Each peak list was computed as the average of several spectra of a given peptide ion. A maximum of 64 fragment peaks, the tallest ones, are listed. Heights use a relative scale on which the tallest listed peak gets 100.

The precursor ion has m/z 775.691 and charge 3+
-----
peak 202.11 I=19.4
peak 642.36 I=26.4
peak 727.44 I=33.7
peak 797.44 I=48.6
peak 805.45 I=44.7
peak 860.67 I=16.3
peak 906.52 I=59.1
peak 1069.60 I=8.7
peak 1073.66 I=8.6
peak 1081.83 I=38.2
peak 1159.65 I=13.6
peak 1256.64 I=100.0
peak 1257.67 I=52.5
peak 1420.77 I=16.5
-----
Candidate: YTGGQVYHYPSFQAPTHEDK
Confidence: 0.90
Modified residues: none
Formula: C106H145N27O33
Cleavages seen: 7 of 19
Peak identities: y(11)+ 1256.64, b(8)+ 906.52, y(11)+ iso1 1257.67, y(7)+ 797.44, y(19)++ 1081.83, b(19)+++ 727.44, y(14)++ 860.67, y(10)+ 1159.65, b(9)+ 1069.60

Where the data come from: The sample was prepared from Zea mays. Fragmented using HCD. Fragment tolerance: 0.5 m/z.